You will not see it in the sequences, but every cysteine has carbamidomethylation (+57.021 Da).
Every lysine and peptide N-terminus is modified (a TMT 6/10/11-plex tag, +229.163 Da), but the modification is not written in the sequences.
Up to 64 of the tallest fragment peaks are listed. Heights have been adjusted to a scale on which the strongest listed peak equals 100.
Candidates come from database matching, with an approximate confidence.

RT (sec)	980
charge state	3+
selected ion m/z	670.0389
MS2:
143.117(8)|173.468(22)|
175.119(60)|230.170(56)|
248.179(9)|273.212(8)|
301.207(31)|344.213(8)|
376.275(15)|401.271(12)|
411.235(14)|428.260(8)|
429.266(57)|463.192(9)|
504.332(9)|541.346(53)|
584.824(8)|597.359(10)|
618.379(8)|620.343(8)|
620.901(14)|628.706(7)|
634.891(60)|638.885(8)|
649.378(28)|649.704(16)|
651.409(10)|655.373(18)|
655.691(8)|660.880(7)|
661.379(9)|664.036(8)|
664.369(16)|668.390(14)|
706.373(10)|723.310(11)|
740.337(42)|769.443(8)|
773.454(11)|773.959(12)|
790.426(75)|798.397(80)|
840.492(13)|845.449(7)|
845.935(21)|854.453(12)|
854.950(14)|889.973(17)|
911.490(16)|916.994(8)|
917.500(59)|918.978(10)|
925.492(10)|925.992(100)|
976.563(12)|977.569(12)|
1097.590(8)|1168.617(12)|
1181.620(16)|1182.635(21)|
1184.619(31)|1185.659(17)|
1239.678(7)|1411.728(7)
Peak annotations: y1 at 175.119 | cleaved tag at 230.170 | a1 at 273.212 | b1 at 301.207 | a2 at 401.271 | b2 at 429.266 | y3-NH3 at 463.192 | y7^2 at 584.824 | b4 at 597.359 | internal KPY at 618.379 | y8^2 at 620.343 | b9^2 at 634.891 | parent-H2O^3 at 664.036 | parent-NH3^3 at 664.369 | b5 at 668.390 | y10^2 at 706.373 | y5-NH3 at 723.310 | y5 at 740.337 | b6 at 769.443 | y12^2 at 790.426 | b7 at 840.492 | y13-H2O^2 at 845.449 | y13-NH3^2 at 845.935 | y13^2 at 854.453 | y13^2 13C at 854.950 | b13^2 at 917.500 | y6 at 1097.590 | y7 at 1168.617 | y8 at 1239.678 | y10 at 1411.728
Possible identities:
- AQPAATAAKPYW(kyn)DR: fairly confident, 85%
Chemical formula: C85[13C]8H144N22[15N]2O25
Mass error: +0.3 ppm
Intensity explained: 51%
Backbone bonds with an ion: 9 of 13
From protein: BRO1 domain-containing protein (CHLRE_01g004350v5, A0A2K3E4X9)
Position in protein: 486-499
Protein's organism: Chlamydomonas reinhardtii
Order taken from the database: P3-A4, P10-D13

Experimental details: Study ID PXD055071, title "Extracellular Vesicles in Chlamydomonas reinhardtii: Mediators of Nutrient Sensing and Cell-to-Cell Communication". Sample origin: Chlamydomonas reinhardtii. Protease for the digest: trypsin. Spectra from Orbitrap Fusion, fragmentation method HCD.